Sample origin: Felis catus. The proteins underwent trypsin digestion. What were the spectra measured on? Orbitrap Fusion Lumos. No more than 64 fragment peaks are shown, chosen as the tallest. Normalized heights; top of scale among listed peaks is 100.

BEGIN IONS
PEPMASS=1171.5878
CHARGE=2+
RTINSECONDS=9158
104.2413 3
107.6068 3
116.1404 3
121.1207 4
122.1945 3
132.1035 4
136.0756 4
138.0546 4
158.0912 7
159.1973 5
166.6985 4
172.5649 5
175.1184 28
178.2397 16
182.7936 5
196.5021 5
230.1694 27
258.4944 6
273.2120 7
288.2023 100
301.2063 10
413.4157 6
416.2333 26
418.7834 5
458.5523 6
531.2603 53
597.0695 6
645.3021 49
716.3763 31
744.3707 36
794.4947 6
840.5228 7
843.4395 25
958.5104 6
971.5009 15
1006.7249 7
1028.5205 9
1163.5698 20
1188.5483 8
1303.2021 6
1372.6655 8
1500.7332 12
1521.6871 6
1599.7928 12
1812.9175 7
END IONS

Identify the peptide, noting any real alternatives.
[TMT6plex]-ADDNVVQGC[Carbamidomethyl]FSQLLYDIR (prob. 99%)

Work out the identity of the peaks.
Y immonium: 136.08
y1-NH3: 158.09
y1: 175.12
cleaved tag: 230.17
a1: 273.21
y2: 288.20
b1: 301.21
b2: 416.23
b3: 531.26
b4: 645.30
a5: 716.38
b5: 744.37
b6: 843.44
b7: 971.50
b8: 1028.52
b9: 1188.55

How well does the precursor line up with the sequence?
Theoretical m/z = 1171.5860, thus error = +1.5 ppm.

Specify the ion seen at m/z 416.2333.
The peak at m/z 416.2333 is assigned to b2, which represents the first 2 residues (AD), charge 1+.

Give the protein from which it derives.
Tetraspanin (TSPAN1, A0ABI8A6H9), residues 192 to 209.

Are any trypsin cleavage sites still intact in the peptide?
No.